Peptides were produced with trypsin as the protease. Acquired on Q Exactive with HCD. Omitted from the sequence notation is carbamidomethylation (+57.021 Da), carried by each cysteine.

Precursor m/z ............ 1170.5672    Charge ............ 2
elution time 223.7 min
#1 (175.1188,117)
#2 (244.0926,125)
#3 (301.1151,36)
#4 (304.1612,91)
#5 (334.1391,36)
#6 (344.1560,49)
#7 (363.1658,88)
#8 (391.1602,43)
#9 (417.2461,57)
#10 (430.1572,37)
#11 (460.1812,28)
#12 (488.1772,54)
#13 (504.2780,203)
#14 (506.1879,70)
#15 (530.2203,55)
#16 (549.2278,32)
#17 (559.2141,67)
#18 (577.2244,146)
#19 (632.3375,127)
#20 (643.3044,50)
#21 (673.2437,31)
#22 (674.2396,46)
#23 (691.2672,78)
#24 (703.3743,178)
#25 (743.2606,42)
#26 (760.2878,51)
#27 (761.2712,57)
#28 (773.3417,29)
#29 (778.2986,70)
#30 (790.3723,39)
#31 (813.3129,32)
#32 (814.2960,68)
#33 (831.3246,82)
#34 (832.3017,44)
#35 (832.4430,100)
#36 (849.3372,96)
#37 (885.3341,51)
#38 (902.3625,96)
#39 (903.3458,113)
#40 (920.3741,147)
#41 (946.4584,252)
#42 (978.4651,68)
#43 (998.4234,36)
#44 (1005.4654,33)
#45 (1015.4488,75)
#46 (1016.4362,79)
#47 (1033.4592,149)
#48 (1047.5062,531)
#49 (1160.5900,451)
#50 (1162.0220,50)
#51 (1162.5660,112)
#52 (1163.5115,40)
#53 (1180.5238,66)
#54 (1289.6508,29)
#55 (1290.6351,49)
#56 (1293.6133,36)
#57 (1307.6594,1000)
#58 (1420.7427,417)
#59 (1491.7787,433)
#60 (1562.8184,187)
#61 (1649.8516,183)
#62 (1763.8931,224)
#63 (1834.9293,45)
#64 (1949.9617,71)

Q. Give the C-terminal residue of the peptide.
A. R = arginine.

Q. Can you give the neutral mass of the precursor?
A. The calculation (m/z − 1.00728) × 2 returns 2339.120 Da.

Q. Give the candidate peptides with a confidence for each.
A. AGDFN[Deamidated]ANSAAIFLTNEAQSLER - fairly high

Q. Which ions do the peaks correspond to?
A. 1307.6594 y11, 1047.5062 y9, 1160.5900 y10, 1491.7787 y13, 1420.7427 y12, 946.4584 y8, 1763.8931 y16, 504.2780 y4, 1562.8184 y14, 1649.8516 y15, 703.3743 y6, 1033.4592 b11, 920.3741 b10, 577.2244 b6, 632.3375 y5, 244.0926 b3, 175.1188 y1, 903.3458 b10-NH3, 849.3372 b9, 902.3625 b10-H2O, 304.1612 y2, 363.1658 a4, 831.3246 b9-H2O, 1016.4362 b11-NH3, 691.2672 b7, 1015.4488 b11-H2O, 1949.9617 y18, 506.1879 b5, 778.2986 b8, 559.2141 b6-H2O, 1180.5238 b12, 417.2461 y3, 761.2712 b8-NH3, 488.1772 b5-H2O, 760.2878 b8-H2O, 344.1560 int ANSA, 1290.6351 y11-NH3, 674.2396 b7-NH3, 1834.9293 y17, 391.1602 b4, 1293.6133 b13, 301.1151 int N[Deamidated]AN, 334.1391 int FN[Deamidated]A, 1005.4654 a11, 549.2278 a6, 1289.6508 y11-H2O

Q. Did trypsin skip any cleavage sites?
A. There are none.

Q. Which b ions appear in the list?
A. b3, b4, b5, b6, b7, b8, b9, b10, b11, b12 and b13.

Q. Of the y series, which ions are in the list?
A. y1, y2, y3, y4, y5, y6, y8, y9, y10, y11, y12, y13, y14, y15, y16, y17 and y18.